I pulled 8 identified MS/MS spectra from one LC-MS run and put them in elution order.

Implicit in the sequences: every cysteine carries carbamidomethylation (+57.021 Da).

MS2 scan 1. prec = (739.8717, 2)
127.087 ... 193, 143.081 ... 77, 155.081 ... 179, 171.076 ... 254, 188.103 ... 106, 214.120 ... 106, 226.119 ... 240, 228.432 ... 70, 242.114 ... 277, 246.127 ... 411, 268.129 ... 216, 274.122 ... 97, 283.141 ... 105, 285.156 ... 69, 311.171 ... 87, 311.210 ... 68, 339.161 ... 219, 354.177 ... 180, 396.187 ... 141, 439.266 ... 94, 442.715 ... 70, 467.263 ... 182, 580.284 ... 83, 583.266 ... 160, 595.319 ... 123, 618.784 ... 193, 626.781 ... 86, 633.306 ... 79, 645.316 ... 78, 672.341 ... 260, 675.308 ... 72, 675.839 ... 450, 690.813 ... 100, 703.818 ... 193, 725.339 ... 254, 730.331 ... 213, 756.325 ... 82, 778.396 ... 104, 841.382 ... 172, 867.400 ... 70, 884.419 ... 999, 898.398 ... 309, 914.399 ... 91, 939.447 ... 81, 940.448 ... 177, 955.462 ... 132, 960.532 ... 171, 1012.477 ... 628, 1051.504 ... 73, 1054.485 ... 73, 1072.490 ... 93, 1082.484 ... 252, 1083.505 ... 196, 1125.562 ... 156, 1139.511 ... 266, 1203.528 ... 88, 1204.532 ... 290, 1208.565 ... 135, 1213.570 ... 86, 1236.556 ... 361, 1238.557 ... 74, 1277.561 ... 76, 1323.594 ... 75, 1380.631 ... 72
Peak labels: y7 at 633.306, y10 at 884.419, y10^2 at 442.715, y11 at 955.462, y12 at 1012.477, y13 at 1125.562, y16^2 at 675.839, b3 at 226.119, b4 at 283.141, b5 at 354.177, b6 at 467.263, b8 at 595.319, y10-NH3 at 867.400, a6 at 439.266
Rank 1: GAPGAIGAPGPAGASGDR
Estimated probability: 0.90
Modified residues: none
Molecular formula: C61H99N21O22
Monoisotopic mass: 1477.7274 Da
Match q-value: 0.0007
Protein match: Collagen alpha-2(I) chain (Col1a2, P02466)
Species: Rattus norvegicus
Observed mass: 1477.729 Da

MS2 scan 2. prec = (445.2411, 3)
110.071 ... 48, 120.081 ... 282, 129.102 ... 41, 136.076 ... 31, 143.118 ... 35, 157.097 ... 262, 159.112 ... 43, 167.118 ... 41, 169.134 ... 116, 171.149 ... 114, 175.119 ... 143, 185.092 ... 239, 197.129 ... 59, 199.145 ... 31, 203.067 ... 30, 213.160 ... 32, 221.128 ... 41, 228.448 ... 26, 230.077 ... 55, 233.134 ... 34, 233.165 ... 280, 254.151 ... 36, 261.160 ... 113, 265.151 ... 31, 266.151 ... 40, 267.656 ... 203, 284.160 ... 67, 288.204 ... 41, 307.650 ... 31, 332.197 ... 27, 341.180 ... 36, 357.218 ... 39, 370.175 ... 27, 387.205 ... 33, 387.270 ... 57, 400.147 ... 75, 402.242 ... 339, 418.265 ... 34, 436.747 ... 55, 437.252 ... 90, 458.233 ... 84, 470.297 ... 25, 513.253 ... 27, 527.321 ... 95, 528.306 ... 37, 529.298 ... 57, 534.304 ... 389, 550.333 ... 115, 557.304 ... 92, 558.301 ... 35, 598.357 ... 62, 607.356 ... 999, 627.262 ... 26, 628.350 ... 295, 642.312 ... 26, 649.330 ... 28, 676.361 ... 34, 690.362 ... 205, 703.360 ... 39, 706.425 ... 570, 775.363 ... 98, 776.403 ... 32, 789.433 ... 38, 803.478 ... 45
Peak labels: y1 at 175.119, y3 at 437.252, y4 at 534.304, y4^2 at 267.656, y5 at 649.330, b3 at 357.218, b4 at 470.297, b5 at 527.321, b6 at 598.357, Y immonium at 136.076
Rank 1: KDILGASDPYVR
Estimated probability: 0.99
Modified residues: none
Molecular formula: C59H96N16O19
Monoisotopic mass: 1332.7038 Da
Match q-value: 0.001
Observed mass: 1332.701 Da

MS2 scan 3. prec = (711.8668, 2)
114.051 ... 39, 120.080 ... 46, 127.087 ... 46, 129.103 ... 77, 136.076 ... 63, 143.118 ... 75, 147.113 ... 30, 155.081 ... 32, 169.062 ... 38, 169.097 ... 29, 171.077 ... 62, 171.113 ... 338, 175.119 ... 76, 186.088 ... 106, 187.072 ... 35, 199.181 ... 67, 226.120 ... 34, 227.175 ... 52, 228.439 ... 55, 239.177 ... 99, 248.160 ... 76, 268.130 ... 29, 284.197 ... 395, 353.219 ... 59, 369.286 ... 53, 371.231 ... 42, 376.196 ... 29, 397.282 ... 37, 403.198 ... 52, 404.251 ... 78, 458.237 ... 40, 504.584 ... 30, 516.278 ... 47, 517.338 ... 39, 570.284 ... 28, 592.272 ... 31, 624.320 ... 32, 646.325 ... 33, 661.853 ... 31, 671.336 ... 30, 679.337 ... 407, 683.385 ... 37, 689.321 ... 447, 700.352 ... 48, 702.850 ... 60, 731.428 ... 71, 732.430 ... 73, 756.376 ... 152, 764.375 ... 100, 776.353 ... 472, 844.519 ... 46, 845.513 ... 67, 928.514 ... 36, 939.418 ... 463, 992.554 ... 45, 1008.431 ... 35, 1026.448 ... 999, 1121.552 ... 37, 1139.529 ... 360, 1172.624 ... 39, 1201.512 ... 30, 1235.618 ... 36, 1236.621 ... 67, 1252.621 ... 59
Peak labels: y1 at 175.119, y3 at 376.196, y5 at 592.272, y6 at 689.321, y7 at 776.353, y8 at 939.418, y9 at 1026.448, y10 at 1139.529, y11 at 1252.621, b2 at 171.113, b3 at 284.197, b4 at 397.282, y9-H2O at 1008.431, a2 at 143.118, a4 at 369.286, int. LL-CO at 199.181, int. LL at 227.175, Y immonium at 136.076
Rank 1: VALLSYSPSENSR
Estimated probability: 0.99
Modified residues: none
Molecular formula: C61H99N17O22
Monoisotopic mass: 1421.7151 Da
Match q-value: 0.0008
Protein match: Collagen alpha-5(VI) chain (Col6a5, A0A0G2JTX7)
Species: Rattus norvegicus
Observed mass: 1421.719 Da

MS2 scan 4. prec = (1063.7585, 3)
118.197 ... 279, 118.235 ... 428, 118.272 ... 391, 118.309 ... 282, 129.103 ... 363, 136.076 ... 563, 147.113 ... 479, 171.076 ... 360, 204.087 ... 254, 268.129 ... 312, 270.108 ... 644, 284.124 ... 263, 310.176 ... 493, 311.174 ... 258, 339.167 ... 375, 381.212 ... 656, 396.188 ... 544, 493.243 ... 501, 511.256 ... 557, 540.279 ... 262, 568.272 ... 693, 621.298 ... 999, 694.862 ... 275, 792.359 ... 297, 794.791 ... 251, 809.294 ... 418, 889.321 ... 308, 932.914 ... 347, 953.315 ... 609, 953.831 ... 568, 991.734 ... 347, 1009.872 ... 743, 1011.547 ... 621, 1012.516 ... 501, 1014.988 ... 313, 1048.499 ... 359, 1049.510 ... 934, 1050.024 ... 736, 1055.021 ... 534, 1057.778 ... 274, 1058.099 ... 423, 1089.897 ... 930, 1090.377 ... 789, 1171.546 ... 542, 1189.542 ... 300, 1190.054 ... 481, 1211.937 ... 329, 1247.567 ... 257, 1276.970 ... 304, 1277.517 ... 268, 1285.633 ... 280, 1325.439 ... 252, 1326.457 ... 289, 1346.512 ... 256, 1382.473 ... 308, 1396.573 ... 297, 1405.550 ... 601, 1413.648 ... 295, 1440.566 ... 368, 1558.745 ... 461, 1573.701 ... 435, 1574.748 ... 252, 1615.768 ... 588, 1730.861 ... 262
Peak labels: y1 at 147.113, y2 at 310.176, y3 at 381.212, y10 at 1171.546, y12 at 1413.648, y13 at 1573.701, y16^2 at 932.914, y21^2 at 1189.542, y25^3 at 991.734, b11 at 1325.439, b12 at 1382.473, b16^2 at 953.315, b17^2 at 1009.872, b18^2 at 1089.897, b20^2 at 1211.937, b25^2 at 1440.566, y1-H2O at 129.103, b23-H2O^2 at 1346.512, prec-H2O^3 at 1057.778, prec-NH3^3 at 1058.099, Y immonium at 136.076, y21^2 13C at 1190.054
Rank 1: SECCCDGGRGWGPHCEICPFEGTVAYK
Estimated probability: 0.90
Modified residues: only the fixed ones
Molecular formula: C132H193N39O44S5
Monoisotopic mass: 3188.2667 Da
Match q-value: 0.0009
Protein match: Fibrillin-1 (Fbn1, A6HPX0)
Species: Rattus norvegicus
Observed mass: 3188.254 Da

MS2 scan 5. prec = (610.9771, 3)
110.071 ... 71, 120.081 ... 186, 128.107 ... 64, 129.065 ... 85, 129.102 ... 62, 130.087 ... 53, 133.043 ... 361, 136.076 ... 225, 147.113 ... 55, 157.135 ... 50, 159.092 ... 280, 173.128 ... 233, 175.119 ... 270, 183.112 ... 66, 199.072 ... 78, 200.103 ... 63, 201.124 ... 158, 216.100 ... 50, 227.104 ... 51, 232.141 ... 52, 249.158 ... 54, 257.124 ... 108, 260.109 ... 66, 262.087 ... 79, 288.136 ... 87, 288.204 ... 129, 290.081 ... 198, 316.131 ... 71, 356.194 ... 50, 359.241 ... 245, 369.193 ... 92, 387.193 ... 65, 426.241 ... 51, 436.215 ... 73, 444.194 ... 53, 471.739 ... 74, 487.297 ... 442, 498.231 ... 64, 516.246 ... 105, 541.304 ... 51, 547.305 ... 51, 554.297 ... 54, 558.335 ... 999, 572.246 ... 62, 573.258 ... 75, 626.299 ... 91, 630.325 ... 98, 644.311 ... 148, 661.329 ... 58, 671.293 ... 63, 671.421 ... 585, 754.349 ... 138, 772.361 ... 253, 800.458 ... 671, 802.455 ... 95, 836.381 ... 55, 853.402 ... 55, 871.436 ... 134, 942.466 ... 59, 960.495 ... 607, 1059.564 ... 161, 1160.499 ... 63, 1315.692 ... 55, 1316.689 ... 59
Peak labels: y1 at 175.119, y2 at 288.204, y3 at 359.241, y4 at 487.297, y5 at 558.335, y6 at 671.421, y7 at 800.458, y8 at 960.495, y9 at 1059.564, y12 at 1315.692, b2 at 201.124, b4 at 516.246, b5 at 573.258, b6 at 644.311, b7 at 772.361, b8 at 871.436, b10 at 1160.499, y5-NH3 at 541.304, y8-H2O at 942.466, y8-H2O^2 at 471.739, b2-H2O at 183.112, b3-H2O at 369.193, b4-H2O at 498.231, b6-H2O at 626.299, b7-H2O at 754.349, a2 at 173.128, int. GA at 129.065, int. AQ at 200.103, int. GAQ at 257.124, int. VC at 260.109, int. CE-CO at 262.087, int. TW at 288.136, int. CE at 290.081, int. WE at 316.131, int. GAQV at 356.194, C(cam) immonium at 133.043, W immonium at 159.092, y12 13C at 1316.689
Rank 1: VTWEGAQVCELAQALR
Estimated probability: 0.99
Modified residues: only the fixed ones
Molecular formula: C79H127N23O25S
Monoisotopic mass: 1829.9094 Da
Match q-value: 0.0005
Protein match: Proto-oncogene vav (Vav1, P54100)
Species: Rattus norvegicus
Observed mass: 1829.909 Da

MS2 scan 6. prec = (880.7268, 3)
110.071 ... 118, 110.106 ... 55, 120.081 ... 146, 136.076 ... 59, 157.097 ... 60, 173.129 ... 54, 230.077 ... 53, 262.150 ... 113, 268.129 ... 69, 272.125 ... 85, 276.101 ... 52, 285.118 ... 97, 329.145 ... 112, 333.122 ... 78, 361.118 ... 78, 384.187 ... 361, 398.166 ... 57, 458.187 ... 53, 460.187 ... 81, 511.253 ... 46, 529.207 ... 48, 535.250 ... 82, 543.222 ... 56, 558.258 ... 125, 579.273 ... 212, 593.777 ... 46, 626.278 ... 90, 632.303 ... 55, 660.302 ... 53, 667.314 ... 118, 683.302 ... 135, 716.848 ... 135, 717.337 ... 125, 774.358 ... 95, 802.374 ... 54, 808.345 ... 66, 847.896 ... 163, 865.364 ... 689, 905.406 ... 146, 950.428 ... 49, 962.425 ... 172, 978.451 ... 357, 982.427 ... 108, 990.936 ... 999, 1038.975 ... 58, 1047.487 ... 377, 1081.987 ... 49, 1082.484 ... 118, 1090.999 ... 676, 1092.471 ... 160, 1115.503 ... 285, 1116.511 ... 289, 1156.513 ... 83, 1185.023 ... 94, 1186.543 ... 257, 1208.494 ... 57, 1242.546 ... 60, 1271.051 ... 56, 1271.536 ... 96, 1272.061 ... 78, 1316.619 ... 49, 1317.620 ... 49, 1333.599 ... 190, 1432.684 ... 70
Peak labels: y2 at 262.150, y5 at 579.273, y7 at 808.345, y8 at 865.364, y9 at 978.451, y10 at 1115.503, y10^2 at 558.258, y11 at 1186.543, y11^2 at 593.777, y12 at 1333.599, y12^2 at 667.314, y13 at 1432.684, y13^2 at 716.848, y14^2 at 774.358, y15^2 at 847.896, y16^2 at 905.406, y17^2 at 962.425, y18^2 at 990.936, y19^2 at 1047.487, y20^2 at 1090.999, y21^2 at 1156.513, y22^2 at 1185.023, y23^2 at 1242.546, y24^2 at 1271.051, b2 at 157.097, b3 at 272.125, b4 at 329.145, b5 at 460.187, b7 at 660.302, b12 at 1208.494, b21^2 at 1081.987, y18-NH3^2 at 982.427, y19-NH3^2 at 1038.975, y20-NH3^2 at 1082.484, b6-H2O at 529.207, a7 at 632.303, int. ND at 230.077, int. GMS at 276.101, int. GDGM at 361.118, H immonium at 110.071, F immonium at 120.081, y10 13C at 1116.511
Rank 1: VGDGMSLGNDFDVFAHIGNDTSESR
Estimated probability: 0.99
Modified residues: none
Molecular formula: C110H166N32O42S
Monoisotopic mass: 2639.1558 Da
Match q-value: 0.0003
Protein match: Protein-glutamine gamma-glutamyltransferase 2 (Tgm2, Q9WVJ6)
Species: Rattus norvegicus
Observed mass: 2639.159 Da

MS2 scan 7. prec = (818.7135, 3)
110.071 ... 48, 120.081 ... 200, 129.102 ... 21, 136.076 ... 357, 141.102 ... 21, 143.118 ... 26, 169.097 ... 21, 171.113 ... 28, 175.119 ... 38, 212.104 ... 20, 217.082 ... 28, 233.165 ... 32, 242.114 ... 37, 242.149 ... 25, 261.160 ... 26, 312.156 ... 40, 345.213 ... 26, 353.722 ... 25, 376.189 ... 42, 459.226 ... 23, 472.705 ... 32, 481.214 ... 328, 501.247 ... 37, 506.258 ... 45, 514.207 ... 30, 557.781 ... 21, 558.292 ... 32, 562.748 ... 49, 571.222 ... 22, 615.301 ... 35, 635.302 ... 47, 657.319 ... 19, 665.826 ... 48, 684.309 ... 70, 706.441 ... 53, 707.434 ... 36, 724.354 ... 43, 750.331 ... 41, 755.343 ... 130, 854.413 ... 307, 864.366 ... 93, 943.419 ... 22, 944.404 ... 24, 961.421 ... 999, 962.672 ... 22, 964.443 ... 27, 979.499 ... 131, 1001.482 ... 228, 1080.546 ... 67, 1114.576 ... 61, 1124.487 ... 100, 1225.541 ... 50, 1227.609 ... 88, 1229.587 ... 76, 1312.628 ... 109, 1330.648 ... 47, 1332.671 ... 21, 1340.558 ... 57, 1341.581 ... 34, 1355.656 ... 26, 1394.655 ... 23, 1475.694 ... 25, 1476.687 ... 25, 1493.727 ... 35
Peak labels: y1 at 175.119, y4 at 506.258, y5 at 635.302, y6 at 750.331, y7 at 864.366, y8 at 961.421, y8^2 at 481.214, y9 at 1124.487, y9^2 at 562.748, y10 at 1225.541, y11 at 1340.558, b4 at 514.207, b5 at 571.222, b6 at 684.309, b7 at 755.343, b8 at 854.413, b9 at 1001.482, b9^2 at 501.247, b10 at 1114.576, b10^2 at 557.781, b11 at 1229.587, b11^2 at 615.301, b12 at 1330.648, b12^2 at 665.826, b13 at 1493.727, y8-H2O at 943.419, y8-NH3 at 944.404, y8-NH3^2 at 472.705, b12-H2O at 1312.628, b12-NH3^2 at 657.319, b13-H2O at 1475.694, b13-NH3 at 1476.687, int. GL-CO at 143.118, int. GL at 171.113, int. PN at 212.104, int. DT at 217.082, int. FL-CO at 233.165, int. GLA at 242.149, int. FL at 261.160, int. FLD at 376.189, H immonium at 110.071, F immonium at 120.081, Y immonium at 136.076
Rank 1: DNFHGLAVFLDTYPNDETTER
Estimated probability: 0.99
Modified residues: none
Molecular formula: C108H156N28O38
Monoisotopic mass: 2453.1135 Da
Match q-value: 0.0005
Protein match: Lman2 protein (Lman2, B0BNG3)
Species: Rattus norvegicus
Observed mass: 2453.119 Da

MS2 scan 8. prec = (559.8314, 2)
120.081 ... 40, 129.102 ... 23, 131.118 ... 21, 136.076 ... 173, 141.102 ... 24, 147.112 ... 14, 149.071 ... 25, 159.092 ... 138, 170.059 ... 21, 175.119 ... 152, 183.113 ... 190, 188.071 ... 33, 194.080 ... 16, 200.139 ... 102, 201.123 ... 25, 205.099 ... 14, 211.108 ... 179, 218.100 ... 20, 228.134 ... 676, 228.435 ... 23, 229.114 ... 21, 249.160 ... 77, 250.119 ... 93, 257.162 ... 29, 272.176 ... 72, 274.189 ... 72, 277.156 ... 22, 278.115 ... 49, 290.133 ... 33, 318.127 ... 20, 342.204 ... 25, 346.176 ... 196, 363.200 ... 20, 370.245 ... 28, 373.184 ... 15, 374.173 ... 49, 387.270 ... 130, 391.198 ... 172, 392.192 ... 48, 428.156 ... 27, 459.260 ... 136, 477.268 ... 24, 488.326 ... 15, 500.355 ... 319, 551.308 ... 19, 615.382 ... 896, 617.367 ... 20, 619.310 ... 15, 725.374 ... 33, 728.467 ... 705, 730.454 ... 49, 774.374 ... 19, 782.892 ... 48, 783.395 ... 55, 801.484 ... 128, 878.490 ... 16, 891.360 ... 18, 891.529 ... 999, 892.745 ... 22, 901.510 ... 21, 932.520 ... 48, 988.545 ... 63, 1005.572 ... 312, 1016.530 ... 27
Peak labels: y1 at 175.119, y2 at 274.189, y3 at 387.270, y4 at 500.355, y5 at 615.382, y6 at 728.467, y7 at 891.529, y8 at 1005.572, b2 at 228.134, b3 at 391.198, b5 at 619.310, y2-NH3 at 257.162, y3-NH3 at 370.245, y8-NH3 at 988.545, b2-NH3 at 211.108, b3-H2O at 373.184, b3-NH3 at 374.173, a2 at 200.139, a3 at 363.200, int. YL-CO at 249.160, int. NY-CO at 250.119, int. YL at 277.156, int. NY at 278.115, int. LDI at 342.204, Y immonium at 136.076
Rank 1: LNYLDILVR
Estimated probability: 0.99
Modified residues: none
Molecular formula: C52H87N13O14
Monoisotopic mass: 1117.6495 Da
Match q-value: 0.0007
Protein match: Integrin subunit alpha 6 (Itga6, A0ABK0LL92)
Species: Rattus norvegicus
Observed mass: 1117.648 Da

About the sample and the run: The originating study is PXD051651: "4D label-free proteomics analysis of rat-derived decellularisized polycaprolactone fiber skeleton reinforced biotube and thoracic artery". This sample is of Rattus norvegicus origin. The study profiles the proteins in two decellularized rat-derived scaffolds to judge their capacity to induce vascular regeneration as vascular grafts. It compares a decellularized polycaprolactone fiber skeleton reinforced biotube with decellularized thoracic artery using label-free proteomics. Decellularized scaffolds trypsin-digested; peptides separated on EASY-nLC 1000 nano-UHPLC, NSI ionization, analysed label-free (4D) on Orbitrap Exploris 480. Sample details: material: decellularized polycaprolactone fiber reinforced biotube. Digested with trypsin. Fragmentation by HCD.